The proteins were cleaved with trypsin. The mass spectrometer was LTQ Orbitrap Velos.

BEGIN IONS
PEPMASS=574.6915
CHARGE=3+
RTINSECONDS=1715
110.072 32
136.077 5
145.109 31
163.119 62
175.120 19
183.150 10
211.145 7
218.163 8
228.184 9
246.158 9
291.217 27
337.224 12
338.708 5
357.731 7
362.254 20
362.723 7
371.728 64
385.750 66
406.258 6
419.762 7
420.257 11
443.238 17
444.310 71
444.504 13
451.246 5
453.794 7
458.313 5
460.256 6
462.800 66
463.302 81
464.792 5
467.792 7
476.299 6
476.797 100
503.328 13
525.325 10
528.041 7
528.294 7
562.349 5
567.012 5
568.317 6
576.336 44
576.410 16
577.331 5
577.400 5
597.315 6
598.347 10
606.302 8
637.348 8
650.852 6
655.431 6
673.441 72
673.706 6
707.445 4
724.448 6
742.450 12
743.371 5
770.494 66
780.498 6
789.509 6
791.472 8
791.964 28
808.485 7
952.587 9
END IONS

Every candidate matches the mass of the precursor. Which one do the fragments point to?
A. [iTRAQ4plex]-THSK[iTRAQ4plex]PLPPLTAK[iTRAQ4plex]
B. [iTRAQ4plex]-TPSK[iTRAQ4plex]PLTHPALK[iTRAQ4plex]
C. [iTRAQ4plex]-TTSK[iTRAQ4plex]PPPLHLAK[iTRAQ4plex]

A fits best. Matched b and y ions stand at 14 for A, 2 for B and 3 for C.

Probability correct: 99%
Ion assignments:
110.072 H immonium
145.109 tag ion
183.150 int(PL-28)
211.145 int(PL)
218.163 a1
246.158 b1
291.217 y1
337.224 y5(2+)
362.254 y2
362.723 b4-18(2+)
371.728 b4(2+)
385.750 y6(2+)
420.257 b5(2+)
463.302 y3
467.792 b6-18(2+)
476.797 b6(2+)
525.325 b7(2+)
655.431 y5-18
673.441 y5
742.450 b4
770.494 y6
952.587 b6